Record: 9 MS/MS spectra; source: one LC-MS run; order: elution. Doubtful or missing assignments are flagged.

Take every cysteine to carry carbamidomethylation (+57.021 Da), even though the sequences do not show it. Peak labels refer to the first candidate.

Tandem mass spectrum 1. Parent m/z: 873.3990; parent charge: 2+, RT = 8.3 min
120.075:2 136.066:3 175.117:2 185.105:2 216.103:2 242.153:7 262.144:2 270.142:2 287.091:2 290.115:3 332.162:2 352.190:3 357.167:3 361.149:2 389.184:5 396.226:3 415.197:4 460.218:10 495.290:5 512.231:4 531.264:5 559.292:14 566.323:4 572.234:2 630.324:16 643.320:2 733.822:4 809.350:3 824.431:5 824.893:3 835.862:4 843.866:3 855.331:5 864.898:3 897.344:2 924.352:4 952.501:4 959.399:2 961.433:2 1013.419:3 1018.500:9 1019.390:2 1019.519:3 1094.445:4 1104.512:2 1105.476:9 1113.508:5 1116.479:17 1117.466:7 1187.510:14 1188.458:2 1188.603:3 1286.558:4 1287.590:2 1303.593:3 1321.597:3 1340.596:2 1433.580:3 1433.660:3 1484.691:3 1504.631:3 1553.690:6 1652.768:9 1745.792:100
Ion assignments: 242.153 b3 | 262.144 y3 | 290.115 internal AAM[Oxidation] | 389.184 internal VAAM[Oxidation] | 396.226 b5-CH4SO | 460.218 b5 | 495.290 b6-CH4SO | 512.231 y5 | 559.292 b6 | 630.324 b7 | 733.822 b14-H2O^2+ | 864.898 prec-NH3^2+ | 952.501 b10-H3PO4 | 1018.500 y10-H3PO4 | 1116.479 y10 | 1187.510 y11 | 1188.603 y12-H3PO4 | 1286.558 y12 | 1303.593 b13-H2O | 1321.597 b13 | 1504.631 y14 | 1553.690 b15-H2O | 1652.768 b16-H2O | 1745.792 prec
Likeliest peptide: AVAAM[Oxidation]VAPRS[Phospho]PSSYSVG
Reliability: 0.90
Other contenders: AVAAM[Oxidation]VAPRSPS[Phospho]SYSVG, 0.05
Mods: oxidation on M5 and phosphorylation on S10; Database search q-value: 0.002; Residues the ladder does not order: A1-A3, A4-M5, P8-S12, S15-G17

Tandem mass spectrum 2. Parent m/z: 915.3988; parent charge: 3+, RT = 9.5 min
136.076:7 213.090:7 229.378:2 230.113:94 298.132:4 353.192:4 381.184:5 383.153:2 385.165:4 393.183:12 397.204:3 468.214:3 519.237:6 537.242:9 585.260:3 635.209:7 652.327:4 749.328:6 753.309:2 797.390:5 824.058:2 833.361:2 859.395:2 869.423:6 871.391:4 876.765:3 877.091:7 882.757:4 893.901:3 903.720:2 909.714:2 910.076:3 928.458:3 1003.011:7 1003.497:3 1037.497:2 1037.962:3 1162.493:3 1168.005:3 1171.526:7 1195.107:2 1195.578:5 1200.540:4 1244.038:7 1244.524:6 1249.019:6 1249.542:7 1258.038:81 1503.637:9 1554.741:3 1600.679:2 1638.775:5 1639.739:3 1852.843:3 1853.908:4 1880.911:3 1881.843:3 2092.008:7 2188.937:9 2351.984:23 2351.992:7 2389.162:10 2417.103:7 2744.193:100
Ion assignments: 136.076 imm. Y | 213.090 y2-NH3 | 230.113 y2 | 353.192 a4 | 381.184 b4 | 393.183 y3 | 468.214 b5 | 537.242 b6-H3PO4 | 635.209 b6 | 909.714 prec-NH3^3+ | 1037.962 b21^2+ | 1168.005 b23-NH3^2+ | 1249.019 b24-H2O^2+ | 1249.542 b24-NH3^2+ | 1258.038 b24^2+ | 1503.637 b14 | 1600.679 b15 | 2188.937 b22 | 2351.992 b23 | 2417.103 b24-H3PO4
Likeliest peptide: TAAHSS[Phospho]PPRGPSYNPSTGGTANYYPN
Reliability: 0.65
Other contenders: TAAHSSPPRGPSY[Phospho]NPSTGGTANYYPN, 0.20

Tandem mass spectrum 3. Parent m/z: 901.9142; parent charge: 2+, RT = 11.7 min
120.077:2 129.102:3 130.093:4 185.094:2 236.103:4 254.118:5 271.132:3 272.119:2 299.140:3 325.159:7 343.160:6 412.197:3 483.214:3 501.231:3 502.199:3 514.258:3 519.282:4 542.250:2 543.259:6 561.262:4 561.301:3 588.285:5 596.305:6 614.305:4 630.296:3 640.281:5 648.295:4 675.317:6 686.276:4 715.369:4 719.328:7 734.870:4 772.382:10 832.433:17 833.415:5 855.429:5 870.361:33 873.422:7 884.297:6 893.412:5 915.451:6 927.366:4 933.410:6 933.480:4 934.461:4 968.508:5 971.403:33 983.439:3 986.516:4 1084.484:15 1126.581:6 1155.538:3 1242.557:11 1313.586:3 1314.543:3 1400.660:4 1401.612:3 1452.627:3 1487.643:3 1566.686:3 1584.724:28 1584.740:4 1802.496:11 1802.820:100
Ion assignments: 129.102 y1-H2O | 343.160 internal PSSA | 501.231 internal PSSASA | 519.282 y5 | 543.259 b6-H2O | 561.262 b6 | 630.296 b7-H2O | 648.295 b7 | 675.317 y7-H3PO4 | 686.276 y6 | 719.328 b8 | 772.382 y8-H3PO4 | 832.433 b9 | 870.361 y8 | 873.422 y9-H3PO4 | 893.412 prec-NH3^2+ | 915.451 b10-H2O | 933.480 b10 | 971.403 y9 | 986.516 y10-H3PO4 | 1084.484 y10 | 1155.538 y11 | 1242.557 y12 | 1313.586 y13 | 1487.643 y15 | 1566.686 y16-H2O | 1584.724 y16 | 1802.820 prec
Likeliest peptide: AFPSSASAITPSS[Phospho]PTSSK
Reliability: 0.70
Other contenders: AFPSSASAITPSSPTSS[Phospho]K, 0.10; AFPSSASAITPSSPTS[Phospho]SK, 0.05

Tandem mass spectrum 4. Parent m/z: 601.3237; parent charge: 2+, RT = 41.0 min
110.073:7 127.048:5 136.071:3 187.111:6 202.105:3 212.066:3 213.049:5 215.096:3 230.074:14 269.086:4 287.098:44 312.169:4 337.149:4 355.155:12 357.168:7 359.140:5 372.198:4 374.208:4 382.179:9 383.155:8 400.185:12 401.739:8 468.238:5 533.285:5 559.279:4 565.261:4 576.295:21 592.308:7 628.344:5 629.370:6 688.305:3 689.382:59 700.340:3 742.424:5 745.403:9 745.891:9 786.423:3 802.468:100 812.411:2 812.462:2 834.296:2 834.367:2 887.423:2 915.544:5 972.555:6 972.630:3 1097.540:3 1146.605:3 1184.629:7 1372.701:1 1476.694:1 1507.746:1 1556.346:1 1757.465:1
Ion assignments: 212.066 b2-H2O | 213.049 b2-NH3 | 230.074 b2 | 269.086 b3-H2O | 287.098 b3 | 382.179 b4-H2O | 383.155 b4-NH3 | 400.185 b4 | 401.739 y7^2+ | 592.308 prec-H2O^2+ | 802.468 y7 | 915.544 y8 | 972.555 y9
Likeliest peptide: NDGIVSVQELK
Reliability: 0.45

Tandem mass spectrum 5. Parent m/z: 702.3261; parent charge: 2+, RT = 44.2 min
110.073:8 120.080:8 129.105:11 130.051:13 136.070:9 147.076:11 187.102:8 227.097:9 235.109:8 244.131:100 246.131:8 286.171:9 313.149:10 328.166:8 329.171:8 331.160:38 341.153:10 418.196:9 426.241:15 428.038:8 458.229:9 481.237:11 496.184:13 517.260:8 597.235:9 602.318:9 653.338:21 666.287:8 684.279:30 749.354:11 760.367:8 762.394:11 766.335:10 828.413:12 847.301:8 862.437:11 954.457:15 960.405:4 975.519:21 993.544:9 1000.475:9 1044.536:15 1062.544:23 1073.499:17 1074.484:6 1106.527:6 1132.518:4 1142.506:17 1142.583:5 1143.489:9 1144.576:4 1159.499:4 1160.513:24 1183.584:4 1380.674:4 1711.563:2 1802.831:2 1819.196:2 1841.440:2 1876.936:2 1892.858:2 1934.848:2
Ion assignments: 130.051 y1-NH3 | 147.076 y1 | 244.131 y2 | 313.149 y3-H2O | 331.160 y3 | 418.196 b4 | 426.241 y4-H2O | 517.260 b5 | 653.338 prec-H3PO4^2+ | 749.354 b7-H3PO4 | 862.437 b8-H3PO4 | 960.405 b8 | 975.519 b9-H3PO4 | 1062.544 b10-H3PO4 | 1073.499 b9 | 1132.518 a10 | 1142.506 b10-H2O | 1143.489 b10-NH3 | 1160.513 b10
Likeliest peptide: SKSDVS[Phospho]YLLSPQ
Reliability: 0.98
Mods: phosphorylation on S6; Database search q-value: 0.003; Residues the ladder does not order: S1-D4, S6-L8

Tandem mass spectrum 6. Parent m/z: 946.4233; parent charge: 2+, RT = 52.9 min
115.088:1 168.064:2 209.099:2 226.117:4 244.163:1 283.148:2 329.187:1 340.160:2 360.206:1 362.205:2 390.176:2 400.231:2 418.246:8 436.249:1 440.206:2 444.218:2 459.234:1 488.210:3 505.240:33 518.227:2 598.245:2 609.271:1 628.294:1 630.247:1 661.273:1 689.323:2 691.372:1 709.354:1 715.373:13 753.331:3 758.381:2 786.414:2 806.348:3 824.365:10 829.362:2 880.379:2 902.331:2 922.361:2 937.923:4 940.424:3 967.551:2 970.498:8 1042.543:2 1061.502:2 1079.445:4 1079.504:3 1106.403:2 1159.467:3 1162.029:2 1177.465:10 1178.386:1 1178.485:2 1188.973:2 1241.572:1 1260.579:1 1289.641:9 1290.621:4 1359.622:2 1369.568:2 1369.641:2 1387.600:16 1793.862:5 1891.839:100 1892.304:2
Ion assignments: 340.160 internal PQGG | 390.176 y4-H2O | 488.210 y5-NH3 | 505.240 y5 | 715.373 y7 | 753.331 b7-H3PO4 | 786.414 y8 | 824.365 b8-H3PO4 | 970.498 y10 | 1177.465 b11 | 1387.600 b13 | 1891.839 prec
Likeliest peptide: FSPHTNS[Phospho]APSAPLPQGGF
Reliability: 0.60
Other contenders: FS[Phospho]PHTNSAPSAPLPQGGF, 0.20; FSPHT[Phospho]NSAPSAPLPQGGF, 0.10

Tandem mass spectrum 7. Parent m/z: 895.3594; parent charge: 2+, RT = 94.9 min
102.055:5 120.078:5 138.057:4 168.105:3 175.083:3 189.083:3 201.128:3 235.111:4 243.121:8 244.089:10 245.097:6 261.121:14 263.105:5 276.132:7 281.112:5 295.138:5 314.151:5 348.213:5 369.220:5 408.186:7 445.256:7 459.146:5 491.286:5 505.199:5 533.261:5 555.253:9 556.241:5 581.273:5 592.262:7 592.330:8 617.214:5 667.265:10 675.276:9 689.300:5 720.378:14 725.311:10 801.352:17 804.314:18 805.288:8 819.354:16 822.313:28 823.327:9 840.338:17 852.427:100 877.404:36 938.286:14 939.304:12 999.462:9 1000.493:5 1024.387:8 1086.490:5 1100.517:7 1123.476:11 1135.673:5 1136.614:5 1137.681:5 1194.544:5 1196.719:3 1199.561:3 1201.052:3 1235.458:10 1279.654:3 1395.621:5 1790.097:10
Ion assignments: 120.078 imm. F | 244.089 y2-NH3 | 261.121 y2 | 408.186 y3 | 555.253 y4 | 852.427 y7 | 938.286 b8 | 999.462 y8 | 1024.387 b10-H3PO4 | 1100.517 y9 | 1235.458 b11
Likeliest peptide: TSS[Phospho]YGNTM[Oxidation]PSLFFQN
Reliability: 0.45
Other contenders: TSSY[Phospho]GNTM[Oxidation]PSLFFQN, 0.40; TS[Phospho]SYGNTM[Oxidation]PSLFFQN, 0.10; TSSYGNT[Phospho]M[Oxidation]PSLFFQN, 0.05

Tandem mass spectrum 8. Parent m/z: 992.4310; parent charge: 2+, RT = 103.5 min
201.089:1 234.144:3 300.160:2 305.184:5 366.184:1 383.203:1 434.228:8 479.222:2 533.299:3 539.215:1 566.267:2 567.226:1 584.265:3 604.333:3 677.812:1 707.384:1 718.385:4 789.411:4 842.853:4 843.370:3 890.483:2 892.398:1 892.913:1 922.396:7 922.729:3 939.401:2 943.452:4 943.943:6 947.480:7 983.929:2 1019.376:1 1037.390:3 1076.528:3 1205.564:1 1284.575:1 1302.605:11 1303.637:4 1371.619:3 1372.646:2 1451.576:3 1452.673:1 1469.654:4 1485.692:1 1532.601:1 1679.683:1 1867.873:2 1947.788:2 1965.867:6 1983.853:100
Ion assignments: 201.089 b2 | 234.144 y2 | 300.160 b3 | 305.184 y3 | 434.228 y4 | 533.299 y5 | 584.265 b6-H3PO4 | 604.333 y6 | 718.385 y7 | 789.411 y8 | 842.853 y16^2+ | 892.398 y17^2+ | 939.401 b9-H3PO4 | 943.452 prec-H3PO4^2+ | 947.480 y10 | 983.929 prec-NH3^2+ | 1019.376 b9-H2O | 1037.390 b9 | 1076.528 y11 | 1205.564 y12 | 1302.605 y13 | 1371.619 y14-H3PO4 | 1451.576 b14 | 1452.673 b15-H3PO4 | 1485.692 y15-H3PO4 | 1532.601 b15-H2O | 1679.683 b16 | 1983.853 prec
Likeliest peptide: EAVTNS[Phospho]PEEGTANAVEASK
Reliability: 0.95
Mods: phosphorylation on S6; Residues the ladder does not order: E1-A2, T4-S6, G10-T11, S18-K19

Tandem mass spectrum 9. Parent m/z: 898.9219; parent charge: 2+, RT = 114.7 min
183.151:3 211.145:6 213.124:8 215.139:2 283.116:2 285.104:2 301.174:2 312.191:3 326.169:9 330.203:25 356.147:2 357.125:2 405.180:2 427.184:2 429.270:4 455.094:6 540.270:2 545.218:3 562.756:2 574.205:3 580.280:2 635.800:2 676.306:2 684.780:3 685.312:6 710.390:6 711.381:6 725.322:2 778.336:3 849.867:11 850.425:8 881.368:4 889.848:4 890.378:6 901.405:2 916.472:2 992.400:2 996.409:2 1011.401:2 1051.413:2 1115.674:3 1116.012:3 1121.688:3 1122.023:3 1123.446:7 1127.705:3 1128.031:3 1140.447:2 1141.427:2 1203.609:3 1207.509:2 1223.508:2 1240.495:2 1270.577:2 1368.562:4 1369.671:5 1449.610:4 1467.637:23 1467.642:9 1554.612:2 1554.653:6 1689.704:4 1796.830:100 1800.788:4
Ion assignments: 215.139 y2-H2O | 312.191 y3-H2O | 330.203 y3 | 429.270 y4 | 635.800 b12-H3PO4^2+ | 684.780 b12^2+ | 725.322 b13-H2O^2+ | 881.368 b7 | 916.472 y9 | 1240.495 b11 | 1270.577 b12-H3PO4 | 1368.562 b12 | 1369.671 b13-H3PO4 | 1449.610 b13-H2O | 1467.637 b13 | 1796.830 prec
Likeliest peptide: S[Phospho]PHQHTLSNSAQVPLT
Reliability: 0.50
Other contenders: SPHQHT[Phospho]LSNSAQVPLT, 0.10

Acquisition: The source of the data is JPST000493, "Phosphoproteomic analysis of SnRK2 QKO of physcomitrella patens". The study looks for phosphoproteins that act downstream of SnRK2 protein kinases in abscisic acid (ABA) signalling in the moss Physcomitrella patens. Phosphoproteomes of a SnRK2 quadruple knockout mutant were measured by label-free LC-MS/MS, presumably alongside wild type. Sample conditions: organism: Physcomitrella patens. Proteolysis was carried out with trypsin. Instrument | TripleTOF 5600.